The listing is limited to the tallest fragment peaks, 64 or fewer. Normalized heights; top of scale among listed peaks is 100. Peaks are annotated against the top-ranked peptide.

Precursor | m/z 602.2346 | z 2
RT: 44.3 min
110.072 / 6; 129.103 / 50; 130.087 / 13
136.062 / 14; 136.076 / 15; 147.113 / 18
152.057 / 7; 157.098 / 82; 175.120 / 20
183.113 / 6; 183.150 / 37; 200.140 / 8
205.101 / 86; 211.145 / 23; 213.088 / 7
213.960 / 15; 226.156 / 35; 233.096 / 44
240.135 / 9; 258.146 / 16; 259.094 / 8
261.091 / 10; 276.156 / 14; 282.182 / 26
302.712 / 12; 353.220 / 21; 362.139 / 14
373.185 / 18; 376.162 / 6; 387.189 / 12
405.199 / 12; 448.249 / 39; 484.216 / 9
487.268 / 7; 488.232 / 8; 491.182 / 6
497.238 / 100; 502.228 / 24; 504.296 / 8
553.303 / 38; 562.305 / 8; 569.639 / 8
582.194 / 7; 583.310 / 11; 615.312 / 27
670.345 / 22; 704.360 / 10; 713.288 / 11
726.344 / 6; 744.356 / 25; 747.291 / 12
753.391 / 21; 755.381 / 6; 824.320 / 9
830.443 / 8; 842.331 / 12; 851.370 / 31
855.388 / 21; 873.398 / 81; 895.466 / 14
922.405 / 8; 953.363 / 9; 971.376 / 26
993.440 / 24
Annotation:
175.120  y1
205.101  a2
233.096  b2
362.139  b3
373.185  y3-98
491.182  b4
502.228  y4-98
582.194  y4-18
615.312  y5-98
713.288  y5
744.356  y6-98
824.320  y6-18
842.331  y6
873.398  y7-98
953.363  y7-18
971.376  y7
Possible sequences:
1) TMEELEES[Phospho]R (confidence 99%)
Molecular formula: C44H75N12O23PS; Mass error: +1.7 ppm; Cleavages seen: 4 of 8; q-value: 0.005; Observed mass: 1202.455 Da

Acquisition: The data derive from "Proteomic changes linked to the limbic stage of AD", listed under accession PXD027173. The biological material was derived from Homo sapiens. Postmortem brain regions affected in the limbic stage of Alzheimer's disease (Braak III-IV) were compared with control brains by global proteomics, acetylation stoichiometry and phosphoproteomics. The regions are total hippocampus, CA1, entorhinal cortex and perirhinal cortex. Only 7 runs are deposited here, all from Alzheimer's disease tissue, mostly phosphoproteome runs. The sample: material: brain tissue, perirhinal cortex; clinical group: Alzheimer's disease (Braak stage III-IV); extract: Fe(III)-IMAC phosphopeptide enrichment. Cleavage enzyme: trypsin. The instrument was Q Exactive HF, and the fragmentation method was HCD.